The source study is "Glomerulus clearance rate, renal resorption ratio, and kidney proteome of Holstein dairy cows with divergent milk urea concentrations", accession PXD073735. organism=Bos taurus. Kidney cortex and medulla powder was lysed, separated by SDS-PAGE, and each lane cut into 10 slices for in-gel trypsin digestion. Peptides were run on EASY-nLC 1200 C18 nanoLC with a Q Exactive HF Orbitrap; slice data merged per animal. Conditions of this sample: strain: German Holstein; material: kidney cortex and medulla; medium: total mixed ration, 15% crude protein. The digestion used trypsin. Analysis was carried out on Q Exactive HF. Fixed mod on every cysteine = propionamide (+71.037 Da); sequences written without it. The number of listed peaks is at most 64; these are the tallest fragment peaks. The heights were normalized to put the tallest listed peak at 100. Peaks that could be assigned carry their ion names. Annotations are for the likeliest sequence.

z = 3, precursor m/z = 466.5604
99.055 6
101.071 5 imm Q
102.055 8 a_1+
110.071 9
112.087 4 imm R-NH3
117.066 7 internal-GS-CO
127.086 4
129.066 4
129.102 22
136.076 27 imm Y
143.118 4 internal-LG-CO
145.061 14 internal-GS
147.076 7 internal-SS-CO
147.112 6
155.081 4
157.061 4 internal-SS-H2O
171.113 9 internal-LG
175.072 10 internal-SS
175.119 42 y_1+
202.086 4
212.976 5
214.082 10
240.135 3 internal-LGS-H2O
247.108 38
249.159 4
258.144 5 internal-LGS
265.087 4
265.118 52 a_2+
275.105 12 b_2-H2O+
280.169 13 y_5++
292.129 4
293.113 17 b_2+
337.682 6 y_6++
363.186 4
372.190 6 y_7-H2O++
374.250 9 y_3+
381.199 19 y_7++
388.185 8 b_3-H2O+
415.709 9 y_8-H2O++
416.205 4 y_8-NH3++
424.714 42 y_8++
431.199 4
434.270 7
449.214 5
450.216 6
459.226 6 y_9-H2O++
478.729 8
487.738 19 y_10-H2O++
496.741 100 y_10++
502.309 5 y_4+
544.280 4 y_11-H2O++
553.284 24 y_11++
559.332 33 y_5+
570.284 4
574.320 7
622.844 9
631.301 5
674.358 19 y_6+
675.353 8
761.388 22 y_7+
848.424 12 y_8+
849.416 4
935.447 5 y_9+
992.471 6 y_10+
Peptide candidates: {"EYLGSSSDGQAKR": 0.99}
Formula: C57H92N18O23; Mass error: +0.8 ppm; Explained intensity: 75%; Bonds covered: 10 of 12; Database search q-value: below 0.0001; From protein: Carboxylic ester hydrolase (CES3, F1MI11); Protein positions: 396-408; Observed mass: 1396.659 Da